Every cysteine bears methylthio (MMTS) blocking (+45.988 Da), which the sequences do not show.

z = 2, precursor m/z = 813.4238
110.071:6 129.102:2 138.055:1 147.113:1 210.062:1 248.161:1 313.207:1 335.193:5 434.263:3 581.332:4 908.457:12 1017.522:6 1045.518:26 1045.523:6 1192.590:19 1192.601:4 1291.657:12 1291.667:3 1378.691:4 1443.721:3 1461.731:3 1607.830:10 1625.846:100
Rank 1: RQPAAPSEAHFVSTK
Confidence: probable
Modifications: none
Precursor error: +0.5 ppm
Explained intensity: 87%
Neutral mass: 1624.833 Da
Order not fixed by the main ion series: R1-A9
Identified fragments: 1625.85 -> precursor; 1045.52 -> b10; 1192.59 -> b11; 908.46 -> b9; 1291.66 -> b12; 110.07 -> imm(H); 1017.52 -> a10; 335.19 -> y3; 1378.69 -> b13; 581.33 -> y5; 1461.73 -> b14-H2O; 434.26 -> y4; 129.10 -> y1-H2O; 248.16 -> y2; 147.11 -> y1

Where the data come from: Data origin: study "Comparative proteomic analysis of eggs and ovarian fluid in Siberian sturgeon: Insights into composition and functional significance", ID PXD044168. The sample derives from Acipenser baerii. The proteins had been digested by trypsin. These spectra were measured on Orbitrap Exploris 480.